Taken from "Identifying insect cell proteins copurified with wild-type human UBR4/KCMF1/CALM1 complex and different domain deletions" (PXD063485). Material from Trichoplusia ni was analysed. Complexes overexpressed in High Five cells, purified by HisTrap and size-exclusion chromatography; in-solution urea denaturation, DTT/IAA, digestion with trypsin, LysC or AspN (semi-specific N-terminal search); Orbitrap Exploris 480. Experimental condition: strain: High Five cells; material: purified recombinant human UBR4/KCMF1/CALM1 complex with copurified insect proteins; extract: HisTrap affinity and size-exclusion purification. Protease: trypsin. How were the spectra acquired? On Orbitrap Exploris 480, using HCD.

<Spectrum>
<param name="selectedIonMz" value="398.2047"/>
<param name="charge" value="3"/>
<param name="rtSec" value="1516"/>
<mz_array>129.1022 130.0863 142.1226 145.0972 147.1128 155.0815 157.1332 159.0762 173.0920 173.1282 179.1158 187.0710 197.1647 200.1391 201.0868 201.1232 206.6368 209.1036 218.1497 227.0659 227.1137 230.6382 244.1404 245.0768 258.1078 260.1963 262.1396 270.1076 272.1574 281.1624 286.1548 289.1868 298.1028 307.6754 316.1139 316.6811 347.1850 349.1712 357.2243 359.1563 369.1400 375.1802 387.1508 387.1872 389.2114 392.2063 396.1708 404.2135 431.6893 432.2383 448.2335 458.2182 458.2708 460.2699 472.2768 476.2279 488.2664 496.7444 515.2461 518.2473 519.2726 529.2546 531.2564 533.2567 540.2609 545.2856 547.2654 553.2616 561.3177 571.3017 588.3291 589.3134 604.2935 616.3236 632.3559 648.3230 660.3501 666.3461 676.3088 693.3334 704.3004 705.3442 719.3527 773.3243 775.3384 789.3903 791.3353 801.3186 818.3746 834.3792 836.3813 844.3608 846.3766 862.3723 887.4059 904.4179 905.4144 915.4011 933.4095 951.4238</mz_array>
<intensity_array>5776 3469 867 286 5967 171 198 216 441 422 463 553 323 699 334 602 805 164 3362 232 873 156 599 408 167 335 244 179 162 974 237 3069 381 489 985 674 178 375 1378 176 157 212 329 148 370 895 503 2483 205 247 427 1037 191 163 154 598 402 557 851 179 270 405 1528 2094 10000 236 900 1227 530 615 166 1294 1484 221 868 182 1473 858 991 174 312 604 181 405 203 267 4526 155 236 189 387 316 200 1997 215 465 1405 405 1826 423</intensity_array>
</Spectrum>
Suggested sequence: LSRMTAEDAAK - confident
Precursor error: +0.4 ppm; Backbone bonds with an ion: 10 of 10; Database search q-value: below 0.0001; Stretches of unproven order: none
Fragment annotation: 129.1022 (y(1)-H2O), 130.0863 (y(1)-NH3), 145.0972 (y(3)^2+), 147.1128 (y(1)), 155.0815 (internal-TA-H2O), 159.0762 (internal-DA-CO), 173.0920 (internal-TA), 173.1282 (a(2)), 179.1158 (b(3)^2+), 187.0710 (internal-DA), 200.1391 (y(2)-H2O), 201.0868 (internal-AE), 201.1232 (b(2)), 218.1497 (y(2)), 227.0659 (internal-ED-H2O), 244.1404 (internal-SR), 245.0768 (internal-ED), 258.1078 (internal-DAA), 272.1574 (y(3)-NH3), 286.1548 (b(5)-H2O^2+), 289.1868 (y(3)), 298.1028 (internal-AED-H2O), 316.1139 (internal-AED), 357.2243 (b(3)), 375.1802 (internal-SRM), 387.1508 (internal-AEDA), 387.1872 (y(4)-NH3), 404.2135 (y(4)), 460.2699 (a(4)), 476.2279 (internal-SRMT), 488.2664 (b(4)), 496.7444 (y(9)^2+), 515.2461 (y(5)-H2O), 531.2564 (y(10)-H2O^2+), 533.2567 (y(5)), 540.2609 (y(10)^2+), 561.3177 (a(5)), 571.3017 (b(5)-H2O), 589.3134 (b(5)), 604.2935 (y(6)), 632.3559 (a(6)), 660.3501 (b(6)), 705.3442 (y(7)), 789.3903 (b(7)), 818.3746 (y(8)-H2O), 836.3813 (y(8)), 904.4179 (b(8))